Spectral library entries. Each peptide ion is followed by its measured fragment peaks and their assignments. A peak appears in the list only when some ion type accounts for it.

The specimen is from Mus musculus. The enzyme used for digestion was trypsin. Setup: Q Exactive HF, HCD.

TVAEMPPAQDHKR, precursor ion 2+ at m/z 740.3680
173.128 -- 57 [a2+]
175.119 -- 33 [y1+]
200.103 -- 5 [AQ internal]
201.087 -- 24 [AE internal]
201.122 -- 41 [b2+]
244.164 -- 30 [a3+]
253.091 -- 12 [DH internal]
272.160 -- 25 [b3+]
401.203 -- 25 [b4+]
426.223 -- 10 [y7++]
440.273 -- 21 [y3+]
474.752 -- 42 [y8++]
851.452 -- 26 [y7+]
930.500 -- 6 [y8-H2O+]
948.498 -- 100 [y8+]
1079.533 -- 12 [y9+]
1208.598 -- 12 [y10+]
1279.623 -- 17 [y11+]
Confidence: confident, 99%

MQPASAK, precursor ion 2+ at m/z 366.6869
129.102 -- 41 [y1-H2O+]
130.086 -- 25 [y1-NH3+]
131.081 -- 5 [AS-CO internal]
141.102 -- 17 [PA-CO internal]
147.112 -- 42 [y1+]
159.076 -- 7 [AS internal]
169.097 -- 29 [PA internal]
200.139 -- 6 [y2-H2O+]
218.149 -- 25 [y2+]
237.138 -- 8 [y5++]
238.118 -- 16 [PAS-H2O internal]
243.079 -- 29 [b2-NH3+]
256.128 -- 39 [PAS internal]
260.105 -- 16 [b2+]
292.163 -- 6 [y6-H2O++]
305.181 -- 55 [y3+]
327.165 -- 18 [PASA internal]
358.206 -- 6 [y4-H2O+]
376.218 -- 27 [y4+]
455.263 -- 9 [y5-H2O+]
473.270 -- 100 [y5+]
583.320 -- 7 [y6-H2O+]
584.303 -- 16 [y6-NH3+]
Confidence: confident, 99%

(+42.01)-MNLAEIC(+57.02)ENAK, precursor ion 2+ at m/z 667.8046
129.102 -- 36 [y1-H2O+]
130.086 -- 20 [y1-NH3+]
133.042 -- 21 [C(cam) immonium]
146.063 -- 39 [a1+]
147.112 -- 39 [y1+]
174.058 -- 60 [b1+]
200.139 -- 31 [y2-H2O+]
201.123 -- 22 [y2-NH3+]
288.100 -- 100 [b2+]
401.183 -- 38 [b3+]
621.265 -- 38 [y5+]
734.349 -- 28 [y6+]
863.388 -- 38 [y7+]
934.427 -- 50 [y8+]
Confidence: confident, 99%